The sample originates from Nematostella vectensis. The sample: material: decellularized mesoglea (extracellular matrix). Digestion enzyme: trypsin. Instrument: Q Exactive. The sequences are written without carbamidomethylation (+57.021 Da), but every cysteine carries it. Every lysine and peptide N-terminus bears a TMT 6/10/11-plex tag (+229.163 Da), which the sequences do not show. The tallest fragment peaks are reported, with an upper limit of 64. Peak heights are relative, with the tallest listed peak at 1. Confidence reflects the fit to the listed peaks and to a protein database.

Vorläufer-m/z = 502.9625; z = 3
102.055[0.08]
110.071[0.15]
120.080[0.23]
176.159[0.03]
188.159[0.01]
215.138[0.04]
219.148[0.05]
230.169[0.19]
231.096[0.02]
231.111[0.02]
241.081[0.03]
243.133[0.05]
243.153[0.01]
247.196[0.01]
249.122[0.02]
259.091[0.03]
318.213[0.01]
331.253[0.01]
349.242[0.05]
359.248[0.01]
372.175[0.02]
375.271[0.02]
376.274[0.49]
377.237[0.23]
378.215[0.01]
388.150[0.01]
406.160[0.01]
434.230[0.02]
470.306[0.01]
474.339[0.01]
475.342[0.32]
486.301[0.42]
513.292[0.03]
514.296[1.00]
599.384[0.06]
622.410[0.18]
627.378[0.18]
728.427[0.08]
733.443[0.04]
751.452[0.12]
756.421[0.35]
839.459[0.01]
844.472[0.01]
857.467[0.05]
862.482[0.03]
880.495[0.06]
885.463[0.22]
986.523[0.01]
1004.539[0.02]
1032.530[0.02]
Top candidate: FHLEEFVK (almost certain, 99%)
Chemical formula: C67[13C]8H113N13[15N]2O17 | Monoisotopic mass: 1505.8648 Da | Explained intensity: 94% | Cleavages seen: 7 of 7 | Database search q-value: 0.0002 | Protein: Myosin motor domain-containing protein (NEMVEDRAFT_v1g112613, A7SBQ9) | Residues: 719-726 | Taxon: Nematostella vectensis | Observed mass: 1505.866 Da | Order taken from the database: none
Identified fragments: 102.055 E immonium, 110.071 H immonium, 120.080 F immonium, 215.138 int(LE-28), 230.169 cleaved tag, 231.096 int(EE-28), 241.081 int(EE-18), 243.133 int(LE), 259.091 int(EE), 349.242 a1, 359.248 y1-17, 372.175 int(LEE), 376.274 y1, 377.237 b1, 388.150 int(EEF-18), 406.160 int(EEF), 434.230 b5-18^2+, 475.342 y2, 486.301 a2, 514.296 b2, 599.384 a3, 622.410 y3, 627.378 b3, 728.427 a4, 733.443 y4-18, 751.452 y4, 756.421 b4, 857.467 a5, 862.482 y5-18, 880.495 y5, 885.463 b5, 1004.539 a6, 1032.530 b6